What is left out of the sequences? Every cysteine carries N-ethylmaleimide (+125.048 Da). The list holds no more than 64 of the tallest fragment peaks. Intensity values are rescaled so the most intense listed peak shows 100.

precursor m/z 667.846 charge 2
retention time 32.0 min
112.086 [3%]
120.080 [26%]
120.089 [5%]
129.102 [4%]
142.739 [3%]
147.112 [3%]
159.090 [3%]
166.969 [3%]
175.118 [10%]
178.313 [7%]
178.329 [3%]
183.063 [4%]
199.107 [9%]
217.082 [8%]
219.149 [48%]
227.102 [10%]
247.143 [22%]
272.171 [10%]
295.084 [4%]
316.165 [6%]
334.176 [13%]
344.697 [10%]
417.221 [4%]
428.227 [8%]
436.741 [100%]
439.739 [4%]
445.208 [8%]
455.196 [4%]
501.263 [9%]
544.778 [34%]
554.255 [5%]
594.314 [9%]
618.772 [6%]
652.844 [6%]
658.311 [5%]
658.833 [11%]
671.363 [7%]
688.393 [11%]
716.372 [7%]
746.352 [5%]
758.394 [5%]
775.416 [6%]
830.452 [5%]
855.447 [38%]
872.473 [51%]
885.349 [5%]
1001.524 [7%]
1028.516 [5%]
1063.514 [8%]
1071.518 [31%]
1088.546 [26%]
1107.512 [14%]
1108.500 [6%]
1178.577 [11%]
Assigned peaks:
m/z 175.118: y1 +R
m/z 272.171: y2 +P
m/z 688.393: y5 +PYR
m/z 344.697: y5^2+
m/z 775.416: y6 +S
m/z 872.473: y7 +P
m/z 436.741: y7^2+
m/z 1001.524: y8 +E
m/z 501.263: y8^2+
m/z 1088.546: y9 +S
m/z 544.778: y9^2+
m/z 594.314: y10^2+ +V
m/z 247.143: b2 +FV
m/z 334.176: b3 +S
m/z 1063.514: b9
m/z 671.363: y5-17
m/z 758.394: y6-17
m/z 855.447: y7-17
m/z 428.227: y7-17^2+
m/z 1071.518: y9-17
m/z 316.165: b3-18
m/z 445.208: b4-18
m/z 219.149: a2
m/z 658.833: p-18^2+
m/z 199.107: int. EP-28
m/z 217.082: int. SE
m/z 227.102: int. EP
m/z 417.221: int. PYR
m/z 112.086: imm(R-17)
m/z 120.080: imm(F)
Assignment: FVSEPSPYRPR
Est. probability: 0.99
Calculated mass: 1333.6779 Da; Matched intensity: 81%; Bonds covered: 8 of 10; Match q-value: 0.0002; Stretches of unproven order: P7-R9

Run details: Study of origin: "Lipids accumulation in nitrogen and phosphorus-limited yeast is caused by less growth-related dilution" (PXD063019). The study covers Yarrowia lipolytica and Rhodotorula toruloides. Protease: trypsin. Fragmentation | HCD.